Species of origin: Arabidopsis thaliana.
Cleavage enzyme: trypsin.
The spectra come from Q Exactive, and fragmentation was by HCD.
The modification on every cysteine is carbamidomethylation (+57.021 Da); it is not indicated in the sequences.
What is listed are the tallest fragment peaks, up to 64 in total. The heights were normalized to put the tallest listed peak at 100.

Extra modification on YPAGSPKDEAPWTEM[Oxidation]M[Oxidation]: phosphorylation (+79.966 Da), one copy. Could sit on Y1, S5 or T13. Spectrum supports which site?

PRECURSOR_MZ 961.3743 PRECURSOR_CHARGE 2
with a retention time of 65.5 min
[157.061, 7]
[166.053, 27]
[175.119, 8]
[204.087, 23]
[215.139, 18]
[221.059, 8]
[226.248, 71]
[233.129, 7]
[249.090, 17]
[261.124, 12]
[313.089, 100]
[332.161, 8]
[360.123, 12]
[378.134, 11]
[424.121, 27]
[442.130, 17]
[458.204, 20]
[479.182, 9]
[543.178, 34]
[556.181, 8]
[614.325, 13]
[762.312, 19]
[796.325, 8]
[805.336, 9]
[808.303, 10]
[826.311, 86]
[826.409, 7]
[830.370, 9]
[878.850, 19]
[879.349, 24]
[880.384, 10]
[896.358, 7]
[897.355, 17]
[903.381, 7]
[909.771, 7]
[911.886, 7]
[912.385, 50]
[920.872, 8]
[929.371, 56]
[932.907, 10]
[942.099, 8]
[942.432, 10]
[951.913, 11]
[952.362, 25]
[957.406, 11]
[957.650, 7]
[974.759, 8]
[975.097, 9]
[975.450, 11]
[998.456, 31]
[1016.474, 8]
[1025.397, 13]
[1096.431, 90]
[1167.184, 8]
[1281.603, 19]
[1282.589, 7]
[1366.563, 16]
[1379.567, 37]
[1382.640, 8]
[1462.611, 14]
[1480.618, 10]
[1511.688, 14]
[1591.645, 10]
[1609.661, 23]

YPAGS[Phospho]PKDEAPWTEM[Oxidation]M[Oxidation], modified at S5. The signal assigned to b2 at 261.124 and b3 at 332.161 is compatible with S5 and not with Y1. It is S5, and not T13, that fits y6 at 826.311, b10 at 1096.431 and b12 at 1379.567.

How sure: 0.99
Assigned peaks:
mz,ion
166.053,y1
233.129,a2
249.090,y2-CH4SO
261.124,b2
313.089,y2
332.161,b3
378.134,y3-CH4SO
424.121,y3-H2O
442.130,y3
458.204,b5-H3PO4
479.182,y4-CH4SO
543.178,y4
556.181,b5
762.312,y6-CH4SO
796.325,b14-H2O 2+
805.336,b14 2+
808.303,y6-H2O
826.311,y6
878.850,b15 2+
879.349,b15 2+ isotope
896.358,b8
897.355,y7
912.385,p-H3PO4 2+
929.371,p-CH4SO 2+
952.362,p-H2O 2+
998.456,b10-H3PO4
1025.397,b9
1096.431,b10
1366.563,y11
1379.567,b12
1382.640,b13-H3PO4
1462.611,b13-H2O
1480.618,b13
1511.688,b14-H3PO4
1591.645,b14-H2O
1609.661,b14